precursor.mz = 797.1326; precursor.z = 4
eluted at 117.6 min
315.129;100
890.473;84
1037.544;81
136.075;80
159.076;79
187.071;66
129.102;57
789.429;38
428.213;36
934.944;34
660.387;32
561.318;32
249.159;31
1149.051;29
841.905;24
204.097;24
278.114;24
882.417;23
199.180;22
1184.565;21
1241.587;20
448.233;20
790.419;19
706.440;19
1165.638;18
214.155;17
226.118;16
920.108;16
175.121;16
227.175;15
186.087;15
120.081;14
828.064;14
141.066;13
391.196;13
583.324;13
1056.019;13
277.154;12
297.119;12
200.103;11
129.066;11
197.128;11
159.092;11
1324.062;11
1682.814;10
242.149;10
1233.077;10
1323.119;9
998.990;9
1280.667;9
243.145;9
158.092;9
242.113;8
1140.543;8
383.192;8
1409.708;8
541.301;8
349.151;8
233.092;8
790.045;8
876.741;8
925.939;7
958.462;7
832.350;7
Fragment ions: 315.129 is b3, 890.473 is y7, 1037.544 is y8, 136.075 is imm Y, 159.076 is a2, 187.071 is b2, 789.429 is y6, 428.213 is b4, 934.944 is y15^2+, 660.387 is y5, 561.318 is y4, 249.159 is internal LY-28, 1149.051 is y19^2+, 841.905 is y14^2+, 278.114 is internal YN, 882.417 is y22^3+, 199.180 is internal IL-28, 1184.565 is y20^2+, 1241.587 is y21^2+, 448.233 is y3, 1165.638 is y9, 214.155 is internal QI-28, 920.108 is y23^3+, 175.121 is y1, 227.175 is internal IL, 186.087 is internal NA, 120.081 is imm F, 828.064 is y21^3+, 391.196 is internal LYN, 583.324 is y9^2+, 1056.019 is y17^2+, 277.154 is internal LY, 297.119 is b3-18, 200.103 is internal AQ, 129.066 is internal AG, 159.092 is imm W, 1682.814 is y14, 242.149 is internal QI, 1233.077 is y21-17^2+, 1323.119 is y22^2+, 998.990 is y16^2+, 1280.667 is y10, 243.145 is internal NK, 158.092 is y1-17, 1140.543 is y19-17^2+, 1409.708 is y11, 541.301 is b5, 349.151 is internal YNA, 790.045 is y20^3+, 925.939 is y15-18^2+
Peptide candidates:
* DAQILYNAGENKWGTDEDKFTEVLC[Carbamidomethyl]LR [high]
PTMs: carbamidomethylation on C25
Chemical formula: C139H213N37O47S
Calculated monoisotopic mass: 3184.5135 Da
Share of listed intensity explained: 85%
Bond coverage: 21 of 26
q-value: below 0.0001
Protein match: Annexin A3 (Anxa3, O35639)

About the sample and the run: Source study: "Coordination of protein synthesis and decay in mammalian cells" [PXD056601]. The sample was taken from Mus musculus. The proteins had been digested by trypsin. The instrument in this experiment was Orbitrap Exploris 480; ions were fragmented by HCD.